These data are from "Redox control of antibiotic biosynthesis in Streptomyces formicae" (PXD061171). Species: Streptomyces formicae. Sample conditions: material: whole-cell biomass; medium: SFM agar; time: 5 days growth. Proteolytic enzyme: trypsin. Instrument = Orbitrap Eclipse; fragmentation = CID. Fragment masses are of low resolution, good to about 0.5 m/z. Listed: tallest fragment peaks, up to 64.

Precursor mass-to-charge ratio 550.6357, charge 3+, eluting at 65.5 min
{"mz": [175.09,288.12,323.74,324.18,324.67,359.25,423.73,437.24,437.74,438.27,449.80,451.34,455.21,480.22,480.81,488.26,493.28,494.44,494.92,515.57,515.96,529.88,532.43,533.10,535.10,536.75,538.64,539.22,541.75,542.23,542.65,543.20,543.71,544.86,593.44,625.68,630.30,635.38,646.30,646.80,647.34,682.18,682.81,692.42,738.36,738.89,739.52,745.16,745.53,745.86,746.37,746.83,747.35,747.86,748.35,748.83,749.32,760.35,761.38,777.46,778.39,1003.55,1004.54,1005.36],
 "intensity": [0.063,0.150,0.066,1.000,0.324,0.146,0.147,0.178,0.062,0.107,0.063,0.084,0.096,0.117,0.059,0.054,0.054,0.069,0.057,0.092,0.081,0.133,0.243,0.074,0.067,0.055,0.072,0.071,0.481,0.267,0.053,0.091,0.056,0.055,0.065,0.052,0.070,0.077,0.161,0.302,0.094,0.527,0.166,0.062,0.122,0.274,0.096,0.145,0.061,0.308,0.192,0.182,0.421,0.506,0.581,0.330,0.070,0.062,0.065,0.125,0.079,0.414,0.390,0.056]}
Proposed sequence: [TMTpro]-ARDPEAAFEALR
Conf.: 99%
Mods: a TMTpro tag on the N-terminus
Calculated mass: 1648.8858 Da
Precursor error: -0.3 ppm
Intensity explained: 34%
Bond coverage: 8 of 11
From protein: Trehalose 6-phosphate phosphatase (KY5_3677c, A0A291QB58)
Interpreted peaks:
175.09	y1
288.12	y2
359.25	y3
488.26	y4
635.38	y5
777.46	y7
1003.55	y9
532.43	b2
324.18	b3^2+
437.24	b5^2+
646.80	b9^2+
682.18	b10^2+
738.89	b11^2+
630.30	b3-NH3
778.39	y7 isotope